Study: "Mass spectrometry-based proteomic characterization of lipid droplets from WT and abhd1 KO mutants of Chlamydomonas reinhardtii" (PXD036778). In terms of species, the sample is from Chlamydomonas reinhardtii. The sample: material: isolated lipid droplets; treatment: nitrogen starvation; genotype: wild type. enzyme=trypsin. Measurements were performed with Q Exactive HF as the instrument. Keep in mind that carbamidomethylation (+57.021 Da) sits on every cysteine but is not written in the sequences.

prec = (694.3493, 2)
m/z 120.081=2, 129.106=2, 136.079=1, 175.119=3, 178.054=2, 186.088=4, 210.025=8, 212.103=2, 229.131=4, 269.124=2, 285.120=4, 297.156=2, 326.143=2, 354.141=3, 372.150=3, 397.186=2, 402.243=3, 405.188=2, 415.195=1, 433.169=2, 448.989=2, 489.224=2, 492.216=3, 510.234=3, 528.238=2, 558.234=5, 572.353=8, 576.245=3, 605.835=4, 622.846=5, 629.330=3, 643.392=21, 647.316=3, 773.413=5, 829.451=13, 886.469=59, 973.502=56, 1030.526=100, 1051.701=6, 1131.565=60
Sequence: AGGATGSGGEAGLAVGR (prob. 99%)
Mods: none
Theoretical neutral mass: 1386.6852 Da
Error: -0.8 ppm
Cleavages seen: 10 of 16
Measured neutral mass: 1386.684 Da
Residues whose order the peaks leave open: A1-G3, G9-E10, G12-L13, A14-G16
Marked peaks: 175.119 -> y1+, 402.243 -> y4+, 572.353 -> y6+, 643.392 -> y7+, 829.451 -> y9+, 886.469 -> y10+, 973.502 -> y11+, 1030.526 -> y12+, 1131.565 -> y13+, 186.088 -> b3+, 415.195 -> b6+, 397.186 -> b6-H2O+